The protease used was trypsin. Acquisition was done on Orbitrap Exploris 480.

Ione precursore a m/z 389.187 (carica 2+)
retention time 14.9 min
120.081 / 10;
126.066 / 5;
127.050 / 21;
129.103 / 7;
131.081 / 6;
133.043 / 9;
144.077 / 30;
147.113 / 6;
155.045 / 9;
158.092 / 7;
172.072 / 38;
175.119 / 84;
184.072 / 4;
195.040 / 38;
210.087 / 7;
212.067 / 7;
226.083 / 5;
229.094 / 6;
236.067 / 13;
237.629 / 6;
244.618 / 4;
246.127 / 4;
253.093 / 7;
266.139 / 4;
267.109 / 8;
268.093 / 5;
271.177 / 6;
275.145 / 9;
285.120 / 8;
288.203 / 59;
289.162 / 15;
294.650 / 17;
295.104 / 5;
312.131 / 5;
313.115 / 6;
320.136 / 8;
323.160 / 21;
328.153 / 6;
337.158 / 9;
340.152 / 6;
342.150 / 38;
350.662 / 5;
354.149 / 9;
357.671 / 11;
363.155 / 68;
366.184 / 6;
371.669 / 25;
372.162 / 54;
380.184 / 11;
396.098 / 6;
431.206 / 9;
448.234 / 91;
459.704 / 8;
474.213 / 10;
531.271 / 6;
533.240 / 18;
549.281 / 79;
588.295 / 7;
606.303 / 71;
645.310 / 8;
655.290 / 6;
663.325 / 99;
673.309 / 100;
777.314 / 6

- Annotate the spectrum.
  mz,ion
133.043,immonium C(cam)
144.077,a2
155.045,b2-NH3
158.092,y1-NH3
172.072,b2
175.119,y1
212.067,b3-NH3
229.094,b3
266.139,y4-H2O++
271.177,y2-NH3
275.145,y4++
288.203,y2
294.650,y5-H2O++
312.131,b4-H2O
313.115,b4-NH3
323.160,y6-H2O++
380.184,prec-H2O++
431.206,y3-NH3
448.234,y3
531.271,y4-H2O
549.281,y4
588.295,y5-H2O
606.303,y5
645.310,y6-H2O
663.325,y6

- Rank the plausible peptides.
  NGGTC[Carbamidomethyl]IR [99%]

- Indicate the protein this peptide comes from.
  trypsin (A0A8C4NXA2), residues 150 to 156 (shared; other genes: 2).

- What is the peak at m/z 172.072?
  m/z 172.072, ion b2, the first 2 residues (NG), charge 1+.

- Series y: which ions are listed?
  y1, y2, y3, y4, y5 and y6.